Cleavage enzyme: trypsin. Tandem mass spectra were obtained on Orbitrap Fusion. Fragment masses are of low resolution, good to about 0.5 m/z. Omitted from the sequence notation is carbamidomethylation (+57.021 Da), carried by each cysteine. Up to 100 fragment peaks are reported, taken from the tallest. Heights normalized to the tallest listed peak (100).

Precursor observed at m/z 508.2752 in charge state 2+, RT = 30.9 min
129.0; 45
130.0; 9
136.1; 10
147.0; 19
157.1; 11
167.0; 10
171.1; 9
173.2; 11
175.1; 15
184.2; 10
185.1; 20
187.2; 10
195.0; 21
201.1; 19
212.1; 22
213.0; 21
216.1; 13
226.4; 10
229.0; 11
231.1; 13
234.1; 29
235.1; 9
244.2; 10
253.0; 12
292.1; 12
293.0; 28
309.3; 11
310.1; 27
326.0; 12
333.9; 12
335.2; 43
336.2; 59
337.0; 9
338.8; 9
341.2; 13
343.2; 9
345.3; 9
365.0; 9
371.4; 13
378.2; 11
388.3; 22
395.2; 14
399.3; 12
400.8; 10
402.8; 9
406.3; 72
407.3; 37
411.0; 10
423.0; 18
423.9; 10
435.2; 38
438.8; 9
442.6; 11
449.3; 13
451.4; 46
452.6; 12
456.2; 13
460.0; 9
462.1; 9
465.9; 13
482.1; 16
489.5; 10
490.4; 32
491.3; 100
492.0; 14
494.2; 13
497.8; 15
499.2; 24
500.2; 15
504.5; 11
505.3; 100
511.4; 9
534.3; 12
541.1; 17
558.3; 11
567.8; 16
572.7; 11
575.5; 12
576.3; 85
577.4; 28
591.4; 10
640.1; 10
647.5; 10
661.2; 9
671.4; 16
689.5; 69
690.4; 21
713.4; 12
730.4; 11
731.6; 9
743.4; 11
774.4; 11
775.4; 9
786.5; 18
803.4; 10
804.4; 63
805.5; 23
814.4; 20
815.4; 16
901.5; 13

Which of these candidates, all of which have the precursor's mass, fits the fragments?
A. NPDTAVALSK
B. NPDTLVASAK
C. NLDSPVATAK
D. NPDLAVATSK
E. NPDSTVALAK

D: NPDLAVATSK. Ion matches (b and y): 10 for A, 10 for B, 7 for C, 15 for D and 8 for E.

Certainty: 0.99
Labelled peaks: y1-H2O+ at 129.0, y1+ at 147.0, a2+ at 184.2, b2-NH3+ at 195.0, b2+ at 212.1, y2-H2O+ at 216.1, y2+ at 234.1, b3-NH3+ at 310.1, y3+ at 335.2, y4-H2O+ at 388.3, y4+ at 406.3, y9++ at 451.4, b5-NH3+ at 494.2, p-H2O++ at 499.2, y5+ at 505.3, y6-H2O+ at 558.3, y6+ at 576.3, y6+ isotope at 577.4, y7+ at 689.5, y7+ isotope at 690.4, y8+ at 804.4, y8+ isotope at 805.5, y9+ at 901.5